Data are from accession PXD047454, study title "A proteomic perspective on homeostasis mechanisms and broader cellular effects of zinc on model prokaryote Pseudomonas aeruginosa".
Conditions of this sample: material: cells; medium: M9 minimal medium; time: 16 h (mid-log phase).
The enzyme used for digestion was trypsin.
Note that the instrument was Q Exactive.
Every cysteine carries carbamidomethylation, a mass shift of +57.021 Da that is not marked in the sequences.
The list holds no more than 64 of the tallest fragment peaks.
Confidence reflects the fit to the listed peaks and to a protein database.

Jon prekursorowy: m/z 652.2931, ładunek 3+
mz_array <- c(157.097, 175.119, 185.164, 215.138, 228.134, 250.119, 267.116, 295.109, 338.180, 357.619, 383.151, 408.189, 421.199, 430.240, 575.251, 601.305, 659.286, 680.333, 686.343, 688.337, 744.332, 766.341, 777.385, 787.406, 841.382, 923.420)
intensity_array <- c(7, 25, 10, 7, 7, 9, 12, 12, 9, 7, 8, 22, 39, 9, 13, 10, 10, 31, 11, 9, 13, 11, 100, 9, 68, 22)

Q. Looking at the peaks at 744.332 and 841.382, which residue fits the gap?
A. That is a gap of 97.050, so it matches proline (P) (residue mass 97.053).

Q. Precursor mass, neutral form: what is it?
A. Applying (m/z − 1.00728) × 3 yields 1953.857 Da.

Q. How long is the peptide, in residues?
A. 17 residues.

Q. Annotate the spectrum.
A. 777.385 [y7-CH4SO+] | 841.382 [y7+] | 421.199 [y7++] | 680.333 [y6-CH4SO+] | 175.119 [y1+] | 408.189 [b3+] | 744.332 [y6+] | 295.109 [b2+] | 267.116 [a2+] | 766.341 [b7+] | 659.286 [y12++] | 338.180 [y2+] | 215.138 [int. IT]

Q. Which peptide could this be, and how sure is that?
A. M(ox)FITEGAANYPSM(ox)TAYR
Probability correct: 99%

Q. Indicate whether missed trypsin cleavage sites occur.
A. Missed cleavages: none.